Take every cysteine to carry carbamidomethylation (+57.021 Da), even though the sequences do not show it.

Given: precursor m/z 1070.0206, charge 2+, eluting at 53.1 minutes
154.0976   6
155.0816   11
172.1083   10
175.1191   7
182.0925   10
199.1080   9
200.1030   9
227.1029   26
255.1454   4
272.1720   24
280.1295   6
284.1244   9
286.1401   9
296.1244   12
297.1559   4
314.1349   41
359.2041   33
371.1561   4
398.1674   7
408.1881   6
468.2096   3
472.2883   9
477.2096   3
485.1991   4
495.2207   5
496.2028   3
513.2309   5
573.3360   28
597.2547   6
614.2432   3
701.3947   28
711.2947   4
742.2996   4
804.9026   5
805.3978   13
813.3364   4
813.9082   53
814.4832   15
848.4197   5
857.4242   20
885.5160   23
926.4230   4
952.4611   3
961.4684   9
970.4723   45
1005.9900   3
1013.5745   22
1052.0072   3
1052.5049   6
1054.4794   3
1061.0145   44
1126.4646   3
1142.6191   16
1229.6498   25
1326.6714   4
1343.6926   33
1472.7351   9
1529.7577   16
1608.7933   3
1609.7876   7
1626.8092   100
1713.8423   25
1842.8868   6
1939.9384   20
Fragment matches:
y1 +R	175.1191
y2 +P	272.1720
y3 +S	359.2041
y4 +L	472.2883
y5 +T	573.3360
y6 +Q	701.3947
y7 +L	814.4832
y8 +A	885.5160
y9 +Q	1013.5745
y10 +E	1142.6191
y11 +S	1229.6498
y12 +N	1343.6926
y13 +E	1472.7351
y14 +G	1529.7577
y15 +P	1626.8092
y15^2	813.9082
y16 +S	1713.8423
y16^2	857.4242
y17 +E	1842.8868
y18 +P	1939.9384
y18^2	970.4723
y19^2 +A	1005.9900
b2 +QA	200.1030
b3 +P	297.1559
b5 +ES	513.2309
b11	1126.4646
y2-NH3	255.1454
y12-NH3	1326.6714
y15-H2O	1608.7933
y15-NH3	1609.7876
y15-H2O^2	804.9026
y15-NH3^2	805.3978
y16-H2O^2	848.4197
y18-H2O^2	961.4684
b2-H2O	182.0925
b3-NH3	280.1295
b4-H2O	408.1881
b5-H2O	495.2207
b5-NH3	496.2028
a2	172.1083
prec-H2O^2	1061.0145
int PG	155.0816
int PE-CO	199.1080
int PE	227.1029
int PGE	284.1244
int PES-H2O	296.1244
int PES	314.1349
int ESPG	371.1561
int PGEN	398.1674
int PESPG	468.2096
int PGENS	485.1991
int PESPGE	597.2547
int PGENSE	614.2432
Top candidate: QAPESPGENSEQALQTLSPR, very high, 99%
PTMs: none
Calculated monoisotopic mass: 2138.0240 Da
Explained intensity: 95%
Source protein: Mitochondrial antiviral-signaling protein (MAVS, Q7Z434)
Location: 148-167
Measured neutral mass: 2138.027 Da
Cleavage: one end was not made by the enzyme

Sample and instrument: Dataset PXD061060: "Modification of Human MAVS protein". This one is from Homo sapiens. HEK293 cells transfected with MAVS plasmid 24 h; MAVS immunoprecipitated, SDS-PAGE band excised, DTT/iodoacetamide, trypsin in-gel digestion; C18 nanoLC 85-min gradient, Ultimate 3000 coupled to Orbitrap Exploris 480. Protease for the digest: trypsin. Setup: Orbitrap Exploris 480, HCD.